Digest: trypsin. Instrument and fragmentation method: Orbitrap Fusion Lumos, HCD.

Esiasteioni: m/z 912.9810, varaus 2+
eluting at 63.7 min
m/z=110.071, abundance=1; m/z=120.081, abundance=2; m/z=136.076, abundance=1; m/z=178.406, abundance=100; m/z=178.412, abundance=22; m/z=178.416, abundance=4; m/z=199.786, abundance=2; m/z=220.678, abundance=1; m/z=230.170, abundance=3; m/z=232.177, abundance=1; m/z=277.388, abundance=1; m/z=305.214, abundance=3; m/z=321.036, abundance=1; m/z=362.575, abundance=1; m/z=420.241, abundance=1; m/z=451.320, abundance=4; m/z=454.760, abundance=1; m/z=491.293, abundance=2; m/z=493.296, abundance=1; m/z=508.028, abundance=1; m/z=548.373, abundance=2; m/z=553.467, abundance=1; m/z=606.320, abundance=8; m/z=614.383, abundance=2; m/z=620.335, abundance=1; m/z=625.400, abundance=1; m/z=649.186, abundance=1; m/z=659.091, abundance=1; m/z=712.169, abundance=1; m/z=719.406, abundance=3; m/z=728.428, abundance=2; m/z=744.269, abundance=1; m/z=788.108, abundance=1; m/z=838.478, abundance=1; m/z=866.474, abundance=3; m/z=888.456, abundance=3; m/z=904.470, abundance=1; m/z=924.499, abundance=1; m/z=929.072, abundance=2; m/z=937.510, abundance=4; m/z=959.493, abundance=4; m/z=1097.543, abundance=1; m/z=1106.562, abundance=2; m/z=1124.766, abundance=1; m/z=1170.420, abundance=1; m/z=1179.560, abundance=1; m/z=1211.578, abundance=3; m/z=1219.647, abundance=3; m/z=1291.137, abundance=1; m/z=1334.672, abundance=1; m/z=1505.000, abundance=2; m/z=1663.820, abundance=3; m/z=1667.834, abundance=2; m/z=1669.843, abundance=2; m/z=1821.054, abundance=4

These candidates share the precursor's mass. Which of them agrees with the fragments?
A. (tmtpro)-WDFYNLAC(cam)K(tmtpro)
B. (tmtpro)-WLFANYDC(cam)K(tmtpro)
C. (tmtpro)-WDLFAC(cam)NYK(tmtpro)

(tmtpro)-WDLFAC(cam)NYK(tmtpro), option C. b and y ions with a match: 5 for A, 3 for B and 15 for C.

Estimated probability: 0.99
Annotation:
- 120.081: imm(F)
- 136.076: imm(Y)
- 305.214: whole tag
- 451.320: y1+
- 491.293: b1+
- 606.320: b2+
- 614.383: y2+
- 719.406: b3+
- 728.428: y3+
- 838.478: a4+
- 866.474: b4+
- 888.456: y4+
- 904.470: parent-NH3++
- 937.510: b5+
- 959.493: y5+
- 1097.543: b6+
- 1106.562: y6+
- 1211.578: b7+
- 1219.647: y7+
- 1334.672: y8+